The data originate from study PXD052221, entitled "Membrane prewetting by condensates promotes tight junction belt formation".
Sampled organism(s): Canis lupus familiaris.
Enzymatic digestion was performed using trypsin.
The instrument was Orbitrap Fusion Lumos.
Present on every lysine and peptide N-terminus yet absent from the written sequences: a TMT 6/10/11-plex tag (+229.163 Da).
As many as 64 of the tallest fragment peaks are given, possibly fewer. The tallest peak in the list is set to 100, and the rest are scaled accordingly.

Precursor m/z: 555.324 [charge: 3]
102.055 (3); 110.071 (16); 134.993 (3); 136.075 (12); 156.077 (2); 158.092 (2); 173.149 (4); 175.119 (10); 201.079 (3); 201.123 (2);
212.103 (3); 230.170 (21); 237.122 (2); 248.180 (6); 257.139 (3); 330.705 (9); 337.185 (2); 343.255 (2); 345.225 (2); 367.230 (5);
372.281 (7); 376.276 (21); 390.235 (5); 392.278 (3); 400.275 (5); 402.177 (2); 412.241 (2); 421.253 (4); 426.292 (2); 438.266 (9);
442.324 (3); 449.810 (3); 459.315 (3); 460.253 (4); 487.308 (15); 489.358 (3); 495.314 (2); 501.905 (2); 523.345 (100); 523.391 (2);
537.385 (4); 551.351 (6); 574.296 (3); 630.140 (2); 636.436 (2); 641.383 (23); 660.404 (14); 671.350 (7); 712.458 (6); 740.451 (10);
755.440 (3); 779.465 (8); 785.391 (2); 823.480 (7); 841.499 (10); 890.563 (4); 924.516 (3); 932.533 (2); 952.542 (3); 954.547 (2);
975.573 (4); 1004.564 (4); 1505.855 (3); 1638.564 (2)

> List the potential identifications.
1. GLSPGVTYHFK	0.99

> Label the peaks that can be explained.
376.276 [y1]; 523.345 [y2]; 660.404 [y3]; 330.705 [y3++]; 412.241 [y4++]; 924.516 [y5]; 400.275 [b2]; 487.308 [b3]; 641.383 [b5]; 740.451 [b6]; 841.499 [b7]; 1004.564 [b8]; 372.281 [a2]; 459.315 [a3]; 712.458 [a6]; 201.123 [int LS]; 402.177 [int TYH]; 110.071 [immonium H]; 136.075 [immonium Y]; 230.170 [intact tag]